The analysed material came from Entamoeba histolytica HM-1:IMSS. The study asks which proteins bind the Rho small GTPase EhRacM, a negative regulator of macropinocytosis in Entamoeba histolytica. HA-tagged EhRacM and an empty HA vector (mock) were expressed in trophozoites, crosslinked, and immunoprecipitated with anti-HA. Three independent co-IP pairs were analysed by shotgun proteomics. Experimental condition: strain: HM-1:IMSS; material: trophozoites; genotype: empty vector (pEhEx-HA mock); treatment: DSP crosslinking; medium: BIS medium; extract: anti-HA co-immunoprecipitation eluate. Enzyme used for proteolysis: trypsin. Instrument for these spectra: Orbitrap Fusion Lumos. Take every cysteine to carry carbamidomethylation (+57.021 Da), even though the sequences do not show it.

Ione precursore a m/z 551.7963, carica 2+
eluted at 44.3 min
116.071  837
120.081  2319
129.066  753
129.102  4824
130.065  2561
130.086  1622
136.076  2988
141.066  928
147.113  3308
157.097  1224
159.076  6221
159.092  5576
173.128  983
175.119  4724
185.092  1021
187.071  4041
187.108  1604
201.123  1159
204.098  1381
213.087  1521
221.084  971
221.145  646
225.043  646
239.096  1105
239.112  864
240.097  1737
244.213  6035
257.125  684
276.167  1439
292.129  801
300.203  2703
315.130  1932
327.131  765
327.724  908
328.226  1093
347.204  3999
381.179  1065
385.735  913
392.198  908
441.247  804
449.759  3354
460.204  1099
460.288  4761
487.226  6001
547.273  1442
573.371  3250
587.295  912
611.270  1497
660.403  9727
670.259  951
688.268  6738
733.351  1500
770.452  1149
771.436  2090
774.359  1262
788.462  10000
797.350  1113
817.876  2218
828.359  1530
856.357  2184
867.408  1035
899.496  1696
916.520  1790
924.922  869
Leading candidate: DAQQSLLATR, probability 99%
Formula: C45H79N15O17; Calculated monoisotopic mass: 1101.5778 Da; Matched intensity: 43%; Species: Entamoeba histolytica; Measured neutral mass: 1101.578 Da; Residues whose order the peaks leave open: D1-A2
Explained peaks: y1 175.119; y2 276.167; y3 347.204; y4 460.288; y5 573.371; y6 660.403; y7 788.462; y8 916.520; b2 187.071; b3 315.130; y7-H2O 770.452; y7-NH3 771.436; y8-NH3 899.496; y8-H2O++ 449.759; a2 159.076; int SL-CO 173.128; int SL 201.123; int QQ 257.125